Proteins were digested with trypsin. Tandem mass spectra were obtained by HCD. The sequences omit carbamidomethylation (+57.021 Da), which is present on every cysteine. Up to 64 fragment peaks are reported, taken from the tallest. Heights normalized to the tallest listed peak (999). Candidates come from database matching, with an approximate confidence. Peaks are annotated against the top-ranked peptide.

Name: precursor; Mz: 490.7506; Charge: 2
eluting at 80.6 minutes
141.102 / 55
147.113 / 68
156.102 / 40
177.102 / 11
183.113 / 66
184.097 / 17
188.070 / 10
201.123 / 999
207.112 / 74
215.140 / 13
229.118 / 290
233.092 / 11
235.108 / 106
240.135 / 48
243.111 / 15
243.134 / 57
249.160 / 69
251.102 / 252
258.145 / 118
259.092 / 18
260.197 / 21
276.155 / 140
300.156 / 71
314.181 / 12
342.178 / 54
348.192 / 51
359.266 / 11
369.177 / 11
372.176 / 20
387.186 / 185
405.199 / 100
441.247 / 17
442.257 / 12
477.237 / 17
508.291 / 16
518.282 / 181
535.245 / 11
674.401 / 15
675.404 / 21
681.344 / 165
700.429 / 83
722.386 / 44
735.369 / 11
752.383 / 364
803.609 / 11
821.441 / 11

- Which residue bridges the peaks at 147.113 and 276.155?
  The residue matching the gap of 129.042 is glutamate (E), residue mass 129.043.

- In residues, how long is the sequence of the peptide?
  8 amino acid residues.

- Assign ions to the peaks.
  201.123 = a(2), 752.383 = y(6), 229.118 = b(2), 387.186 = y(3)-H2O, 518.282 = y(4), 681.344 = y(5), 276.155 = y(2), 258.145 = y(2)-H2O, 235.108 = internal AY, 405.199 = y(3), 207.112 = internal AY-CO, 300.156 = b(3), 147.113 = y(1), 243.134 = internal IE, 348.192 = internal LAY, 372.176 = internal IEE, 259.092 = internal EE, 477.237 = internal AYIE, 215.140 = internal IE-CO

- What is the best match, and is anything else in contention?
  {"DLAYIEEK": "confident"}

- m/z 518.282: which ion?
  m/z 518.282 is labelled y(4), which refers to the last 4 residues (IEEK), charge 1+.